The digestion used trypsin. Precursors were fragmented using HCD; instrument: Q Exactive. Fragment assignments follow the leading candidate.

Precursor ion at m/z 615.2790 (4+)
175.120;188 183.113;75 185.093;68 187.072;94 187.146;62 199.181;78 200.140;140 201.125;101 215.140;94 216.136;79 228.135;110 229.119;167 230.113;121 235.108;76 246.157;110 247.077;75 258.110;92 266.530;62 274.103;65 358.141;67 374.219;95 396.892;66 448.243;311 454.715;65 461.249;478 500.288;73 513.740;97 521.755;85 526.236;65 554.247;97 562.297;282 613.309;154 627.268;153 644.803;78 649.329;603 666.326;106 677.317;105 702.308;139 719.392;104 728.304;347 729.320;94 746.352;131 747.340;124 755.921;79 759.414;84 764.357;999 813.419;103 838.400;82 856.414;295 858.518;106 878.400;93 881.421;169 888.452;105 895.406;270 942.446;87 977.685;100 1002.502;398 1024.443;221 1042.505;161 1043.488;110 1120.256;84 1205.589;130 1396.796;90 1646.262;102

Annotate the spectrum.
{"y1 +R": 175.120, "y2 +A": 246.157, "y3 +Q": 374.219, "y4 +S": 461.249, "y5 +T": 562.297, "y6 +S": 649.329, "y7 +D": 764.357, "y8 +M": 895.406, "y9 +E": 1024.443, "b2 +ID": 229.119, "b8": 856.414, "b9 +W": 1042.505, "b9 2+": 521.755, "y7-H2O": 746.352, "b11-H2O 2+": 644.803, "a2": 201.125, "int SK": 216.136, "int TQ": 230.113, "int MD": 247.077, "int QE": 258.110}

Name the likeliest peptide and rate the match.
IDSKPNSNWYTQEMDSTSQAR (99%)

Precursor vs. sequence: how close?
Theory gives m/z 615.2789; the error is then +0.1 ppm.

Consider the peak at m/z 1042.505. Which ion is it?
The peak at m/z 1042.505 is b9: the first 9 residues (IDSKPNSNW), charge 1+.

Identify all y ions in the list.
y1, y2, y3, y4, y5, y6, y7, y8 and y9.

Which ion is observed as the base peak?
That peak, m/z 764.357, is y7: the last 7 residues (DSTSQAR), charge 1+.